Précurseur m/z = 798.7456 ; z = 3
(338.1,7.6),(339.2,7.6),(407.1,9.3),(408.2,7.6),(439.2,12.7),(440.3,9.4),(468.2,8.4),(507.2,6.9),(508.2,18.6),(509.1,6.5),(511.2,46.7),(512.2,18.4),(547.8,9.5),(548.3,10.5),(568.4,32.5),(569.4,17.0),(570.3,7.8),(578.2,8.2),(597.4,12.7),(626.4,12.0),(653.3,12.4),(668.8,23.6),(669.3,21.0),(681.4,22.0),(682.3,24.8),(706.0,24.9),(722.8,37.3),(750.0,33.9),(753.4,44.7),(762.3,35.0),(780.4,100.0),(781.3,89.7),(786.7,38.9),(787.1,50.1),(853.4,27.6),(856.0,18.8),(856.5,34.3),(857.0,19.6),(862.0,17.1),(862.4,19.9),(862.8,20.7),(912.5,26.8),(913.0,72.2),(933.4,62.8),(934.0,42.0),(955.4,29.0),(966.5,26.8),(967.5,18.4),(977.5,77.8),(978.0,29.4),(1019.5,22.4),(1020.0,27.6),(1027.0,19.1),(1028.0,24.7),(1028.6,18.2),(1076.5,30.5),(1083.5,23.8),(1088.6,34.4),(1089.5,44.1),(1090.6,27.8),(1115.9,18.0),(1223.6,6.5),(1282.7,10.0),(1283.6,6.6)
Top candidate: QNIESVEKEIEKLNLDYSNK selected as M+1
P(correct): 0.99
Calculated mass: 2392.2122 Da | Bond coverage: 11 of 19 | From protein: Nuclear segregation protein BFR1 (BFR1, P38934) | Protein positions: 426-445 | Protein's organism: Saccharomyces cerevisiae | Measured neutral mass: 2393.215 Da (M+1 peak)
Identified fragments:
* 338.1 = b3-H2O
* 468.2 = b4-NH3
* 511.2 = y4
* 512.2 = y4 13C
* 547.8 = y9 2+
* 626.4 = y5
* 653.3 = b6-H2O
* 668.8 = y11 2+
* 853.4 = y7
* 862.4 = y14 2+
* 955.4 = y16 2+
* 966.5 = y8
* 967.5 = y8 13C
* 1019.5 = y17 2+
* 1076.5 = y18 2+
* 1223.6 = y10

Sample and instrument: Sample from Saccharomyces cerevisiae. The sample: material: Rad3-protein A immunoprecipitate (TFIIH) from whole-cell extract; medium: CSM minus leucine; extract: IgG pull-down, TEV elution, trypsin digest. Digestion of the proteins employed trypsin. Acquisition instrument: Orbitrap Eclipse. Fragment m/z values are accurate only to about 0.5.